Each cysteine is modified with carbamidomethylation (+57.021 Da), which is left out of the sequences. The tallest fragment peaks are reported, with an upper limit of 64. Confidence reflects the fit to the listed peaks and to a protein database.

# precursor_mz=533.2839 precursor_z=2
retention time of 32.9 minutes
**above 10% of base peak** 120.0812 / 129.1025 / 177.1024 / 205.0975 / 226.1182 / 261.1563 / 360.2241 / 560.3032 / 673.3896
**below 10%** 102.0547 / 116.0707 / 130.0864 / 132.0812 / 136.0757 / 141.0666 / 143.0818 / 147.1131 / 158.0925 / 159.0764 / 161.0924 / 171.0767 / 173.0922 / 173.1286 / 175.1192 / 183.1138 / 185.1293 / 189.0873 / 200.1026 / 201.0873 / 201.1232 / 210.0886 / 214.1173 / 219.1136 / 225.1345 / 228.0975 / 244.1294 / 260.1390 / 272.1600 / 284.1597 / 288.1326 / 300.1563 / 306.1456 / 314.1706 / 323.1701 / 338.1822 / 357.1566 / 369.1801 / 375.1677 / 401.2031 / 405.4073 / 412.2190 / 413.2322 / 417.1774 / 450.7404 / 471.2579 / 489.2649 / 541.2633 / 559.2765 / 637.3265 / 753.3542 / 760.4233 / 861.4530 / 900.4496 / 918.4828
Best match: FGTSLAEVNK
Chance of being right: 99%
Calculated mass: 1064.5502 Da
Precursor neutral mass: 1064.553 Da
Identified fragments: 102.05 (imm. E), 120.08 (imm. F), 129.10 (y1-H2O), 130.09 (y1-NH3), 141.07 (internal-GT-H2O), 147.11 (y1), 159.08 (internal-GT), 161.09 (internal-TS-CO), 171.08 (internal-TS-H2O), 173.09 (internal-AE-CO), 173.13 (internal-SL-CO), 177.10 (a2), 183.11 (internal-SL-H2O), 185.13 (internal-LA), 189.09 (internal-TS), 201.09 (internal-AE), 201.12 (internal-SL), 205.10 (b2), 214.12 (internal-VN), 244.13 (y2-NH3), 261.16 (y2), 272.16 (internal-SLA), 288.13 (b3-H2O), 300.16 (internal-AEV), 306.15 (b3), 314.17 (internal-LAE), 360.22 (y3), 375.17 (b4-H2O), 401.20 (internal-SLAE), 450.74 (y9-H2O²⁺), 471.26 (y4-H2O), 489.26 (y4), 560.30 (y5), 673.39 (y6), 760.42 (y7), 918.48 (y9)

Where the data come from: Experimental condition: organism: Treponema pedis; material: cell pellet. enzyme=trypsin. Data were collected on Q Exactive.